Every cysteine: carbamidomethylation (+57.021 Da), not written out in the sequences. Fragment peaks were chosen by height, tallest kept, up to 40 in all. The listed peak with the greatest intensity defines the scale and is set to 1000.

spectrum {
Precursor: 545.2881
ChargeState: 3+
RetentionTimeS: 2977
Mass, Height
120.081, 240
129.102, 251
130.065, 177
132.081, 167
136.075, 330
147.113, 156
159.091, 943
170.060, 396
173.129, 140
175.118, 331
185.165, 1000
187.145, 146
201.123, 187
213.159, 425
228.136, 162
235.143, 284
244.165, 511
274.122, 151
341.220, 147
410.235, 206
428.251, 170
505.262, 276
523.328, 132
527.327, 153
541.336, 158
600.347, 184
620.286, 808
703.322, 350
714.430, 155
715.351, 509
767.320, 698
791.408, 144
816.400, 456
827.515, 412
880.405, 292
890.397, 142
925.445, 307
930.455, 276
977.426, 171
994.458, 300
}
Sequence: LVQSLVNLM(ox)DSSSPK, 99%
Modifications: oxidation on M9
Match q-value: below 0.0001
Source protein: Vacuolar protein 8 (SMACR_07040, A0A8S8ZXH0)
Protein positions: 254-268
Taxon: Sordaria macrospora
Measured neutral mass: 1632.842 Da
Stretches of unproven order: L1-V2
Labelled peaks: y1-H2O = 129.102, y1 = 147.113, internal-SL-CO = 173.129, a2 = 185.165, internal-SL = 201.123, b2 = 213.159, internal-VQ = 228.136, y2 = 244.165, b3 = 341.220, b4-H2O = 410.235, b4 = 428.251, y5 = 505.262, b5-H2O = 523.328, b5 = 541.336, y6 = 620.286, y7-CH4SO = 703.322, y7 = 767.320, y8 = 880.405, y9-CH4SO = 930.455, y9-NH3 = 977.426, y9 = 994.458

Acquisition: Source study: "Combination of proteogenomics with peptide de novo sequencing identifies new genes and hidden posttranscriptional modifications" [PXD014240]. The sample is from Sordaria macrospora. Recorded for this sample: strain: R19027 (wild type); genotype: wild type; genome: PRJNA391581; material: mycelium; time: 7 days; medium: BMM liquid medium; method: trypsin digestion, pH 8. Protease used: trypsin.